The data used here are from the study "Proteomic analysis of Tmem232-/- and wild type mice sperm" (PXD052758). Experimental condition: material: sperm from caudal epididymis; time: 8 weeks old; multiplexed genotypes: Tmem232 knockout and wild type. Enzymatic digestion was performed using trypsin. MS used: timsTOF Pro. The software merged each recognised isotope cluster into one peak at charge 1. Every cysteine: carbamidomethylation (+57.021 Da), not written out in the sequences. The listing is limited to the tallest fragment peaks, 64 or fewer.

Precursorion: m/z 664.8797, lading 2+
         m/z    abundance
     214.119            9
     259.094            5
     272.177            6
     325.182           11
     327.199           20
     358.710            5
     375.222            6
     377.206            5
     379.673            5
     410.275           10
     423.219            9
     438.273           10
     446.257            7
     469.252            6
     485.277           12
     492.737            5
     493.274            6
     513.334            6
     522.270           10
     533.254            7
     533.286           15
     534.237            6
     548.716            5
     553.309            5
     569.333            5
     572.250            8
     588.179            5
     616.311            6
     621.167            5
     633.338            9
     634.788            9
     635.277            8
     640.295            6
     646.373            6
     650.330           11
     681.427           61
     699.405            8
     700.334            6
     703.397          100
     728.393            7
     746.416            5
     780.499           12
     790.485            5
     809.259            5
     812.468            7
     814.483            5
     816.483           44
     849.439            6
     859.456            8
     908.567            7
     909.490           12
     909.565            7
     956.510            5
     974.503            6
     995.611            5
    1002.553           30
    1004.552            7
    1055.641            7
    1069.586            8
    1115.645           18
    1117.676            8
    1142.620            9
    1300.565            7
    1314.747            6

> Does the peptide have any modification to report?
No reportable modification.

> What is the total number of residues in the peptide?
Residue count: 12.

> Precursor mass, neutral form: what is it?
A neutral mass of 1327.745 Da follows from (m/z − 1.00728) × 2.

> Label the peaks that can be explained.
  214.119 b2
  327.199 b3
  375.222 y3
  446.257 y4
  493.274 y9-NH3 2+
  533.286 y5
  646.373 y6
  703.397 y7
  816.483 y8
  1002.553 y9
  1115.645 y10

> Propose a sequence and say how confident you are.
VNIWLGLSAVEK - very high